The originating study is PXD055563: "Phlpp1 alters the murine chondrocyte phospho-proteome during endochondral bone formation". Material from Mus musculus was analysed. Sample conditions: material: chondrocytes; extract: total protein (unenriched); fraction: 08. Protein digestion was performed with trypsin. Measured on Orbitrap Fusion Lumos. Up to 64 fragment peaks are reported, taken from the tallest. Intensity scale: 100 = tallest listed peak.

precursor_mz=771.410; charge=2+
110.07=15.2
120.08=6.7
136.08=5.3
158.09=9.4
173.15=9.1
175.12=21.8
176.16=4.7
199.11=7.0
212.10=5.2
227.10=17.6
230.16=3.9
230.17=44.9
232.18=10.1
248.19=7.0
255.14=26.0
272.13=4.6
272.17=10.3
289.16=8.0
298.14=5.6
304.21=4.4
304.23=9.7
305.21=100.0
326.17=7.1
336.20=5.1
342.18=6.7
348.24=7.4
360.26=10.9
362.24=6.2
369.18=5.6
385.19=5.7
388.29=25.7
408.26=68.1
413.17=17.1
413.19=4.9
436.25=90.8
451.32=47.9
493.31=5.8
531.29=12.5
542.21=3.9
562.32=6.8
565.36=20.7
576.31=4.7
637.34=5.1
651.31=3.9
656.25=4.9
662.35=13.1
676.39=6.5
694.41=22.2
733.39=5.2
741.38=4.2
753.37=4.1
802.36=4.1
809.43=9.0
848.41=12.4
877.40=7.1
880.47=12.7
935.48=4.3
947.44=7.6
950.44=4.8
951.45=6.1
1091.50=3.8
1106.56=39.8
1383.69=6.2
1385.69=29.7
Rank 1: (tmtpro)-MPEADENK(tmtpro) (99%)
Formula: C53[13C]14H110N12[15N]4O22S | Calculated mass: 1540.8052 Da | Explained intensity: 53% | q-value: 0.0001 | From protein: G1/S-specific cyclin-D1 (Ccnd1, P25322) | Residues: 168-175 | Species: Mus musculus | Stretches of unproven order: P2-E3
Matched peaks:
mz,ion
451.32,y1
565.36,y2
694.41,y3
809.43,y4
880.47,y5
1106.56,y7
436.25,b1
662.35,b3
733.39,b4
848.41,b5
1091.50,b7
676.39,y3-H2O
408.26,a1
298.14,int(PEA)
413.17,int(PEAD)
542.21,int(PEADE)
656.25,int(PEADEN)
305.21,cleaved tag